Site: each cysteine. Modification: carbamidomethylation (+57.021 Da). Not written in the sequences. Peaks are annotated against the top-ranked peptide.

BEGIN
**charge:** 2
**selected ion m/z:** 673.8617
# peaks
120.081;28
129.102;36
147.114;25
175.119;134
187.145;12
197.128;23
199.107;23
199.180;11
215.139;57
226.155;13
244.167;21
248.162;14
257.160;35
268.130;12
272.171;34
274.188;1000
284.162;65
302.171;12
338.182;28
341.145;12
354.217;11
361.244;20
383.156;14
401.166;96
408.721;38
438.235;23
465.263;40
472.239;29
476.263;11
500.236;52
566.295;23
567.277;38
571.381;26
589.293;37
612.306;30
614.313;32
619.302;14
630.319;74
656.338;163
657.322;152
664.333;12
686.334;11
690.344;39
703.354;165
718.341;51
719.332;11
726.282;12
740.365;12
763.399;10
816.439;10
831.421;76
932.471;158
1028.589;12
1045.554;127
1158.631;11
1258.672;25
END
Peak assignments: y1 = 175.119 | y2 = 272.171 | y5 = 589.293 | y6 = 718.341 | y7 = 831.421 | y8 = 932.471 | y9 = 1045.554 | y10 = 1158.631 | b3 = 302.171 | b3-H2O = 284.162
Call: STILTLESTEPR, probability 99%
Modifications: none | Error: -0.0 ppm | Intensity explained: 22% | Cleavages seen: 8 of 11 | Species: Trichoplusia ni | Precursor neutral mass: 1345.709 Da | Residues the ladder does not order: S1-T2, S8-E10

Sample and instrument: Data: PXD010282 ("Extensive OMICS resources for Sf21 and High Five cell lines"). The study covers Spodoptera frugiperda and Trichoplusia ni. The sample: strain: High Five; material: cells; extract: tryptic peptides, high pH reversed-phase prefractionated; method: MaxQuant Andromeda peak list, HCD FTMS. Proteins were cut into peptides with trypsin. Processing: isotope clusters collapsed and converted to charge 1; other peaks left as measured.